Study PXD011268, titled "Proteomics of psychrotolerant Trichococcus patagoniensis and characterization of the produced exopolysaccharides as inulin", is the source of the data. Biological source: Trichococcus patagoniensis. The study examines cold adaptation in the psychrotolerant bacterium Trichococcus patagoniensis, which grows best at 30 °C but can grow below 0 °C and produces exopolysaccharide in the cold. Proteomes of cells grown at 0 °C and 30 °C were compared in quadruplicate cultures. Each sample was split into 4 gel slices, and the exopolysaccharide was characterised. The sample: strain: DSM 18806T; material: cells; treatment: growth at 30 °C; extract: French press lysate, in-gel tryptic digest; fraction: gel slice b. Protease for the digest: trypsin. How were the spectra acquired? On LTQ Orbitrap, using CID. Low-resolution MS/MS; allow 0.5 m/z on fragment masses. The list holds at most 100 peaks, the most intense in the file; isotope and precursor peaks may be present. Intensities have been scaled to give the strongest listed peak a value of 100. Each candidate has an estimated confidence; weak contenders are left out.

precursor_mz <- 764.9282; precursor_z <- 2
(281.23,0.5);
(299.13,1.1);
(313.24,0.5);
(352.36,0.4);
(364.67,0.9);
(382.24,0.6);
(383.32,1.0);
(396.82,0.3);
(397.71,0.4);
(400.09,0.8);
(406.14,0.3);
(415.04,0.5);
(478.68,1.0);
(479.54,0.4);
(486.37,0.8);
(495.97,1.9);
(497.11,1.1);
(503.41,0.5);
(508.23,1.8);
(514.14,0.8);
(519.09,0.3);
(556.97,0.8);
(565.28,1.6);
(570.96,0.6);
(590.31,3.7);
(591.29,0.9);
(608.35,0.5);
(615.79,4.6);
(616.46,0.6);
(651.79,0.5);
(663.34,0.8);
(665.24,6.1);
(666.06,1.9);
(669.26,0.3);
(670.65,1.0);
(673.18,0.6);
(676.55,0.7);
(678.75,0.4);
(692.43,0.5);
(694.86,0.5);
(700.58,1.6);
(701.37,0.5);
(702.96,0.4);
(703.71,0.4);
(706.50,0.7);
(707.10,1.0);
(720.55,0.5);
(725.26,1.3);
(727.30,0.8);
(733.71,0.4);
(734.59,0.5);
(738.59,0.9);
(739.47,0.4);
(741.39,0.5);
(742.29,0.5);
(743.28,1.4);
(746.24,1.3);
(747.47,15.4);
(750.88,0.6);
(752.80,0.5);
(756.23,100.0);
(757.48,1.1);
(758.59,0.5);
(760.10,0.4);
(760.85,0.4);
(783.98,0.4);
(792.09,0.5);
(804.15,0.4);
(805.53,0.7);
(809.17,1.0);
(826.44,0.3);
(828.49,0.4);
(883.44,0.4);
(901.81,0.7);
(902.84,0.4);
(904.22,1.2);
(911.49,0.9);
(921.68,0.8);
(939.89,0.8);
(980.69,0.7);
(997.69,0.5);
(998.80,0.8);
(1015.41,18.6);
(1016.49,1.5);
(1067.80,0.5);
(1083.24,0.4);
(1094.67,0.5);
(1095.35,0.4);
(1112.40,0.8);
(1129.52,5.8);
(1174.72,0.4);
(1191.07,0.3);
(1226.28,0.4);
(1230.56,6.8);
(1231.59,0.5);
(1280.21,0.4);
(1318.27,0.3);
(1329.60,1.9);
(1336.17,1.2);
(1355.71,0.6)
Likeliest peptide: QAVTNPNTISSIKR, 99%
Molecular formula: C64H113N21O22 | Precursor error: +3.2 ppm | Explained intensity: 66% | Cleavages seen: 5 of 13 | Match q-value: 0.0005 | From protein: Chaperone protein DnaK (dnaK, A0A2T5ILN3) | Measured neutral mass: 1527.842 Da | Order taken from the database: Q1-A2, P6-I9, S10-R14
Matched peaks: 756.23 is prec-H2O^2 | 1015.41 is y9 | 1230.56 is y11 | 665.24 is y12^2 | 1129.52 is y10 | 615.79 is y11^2 | 590.31 is y5 | 1016.49 is y9 M+1 | 591.29 is y5 M+1 | 1231.59 is y11 M+1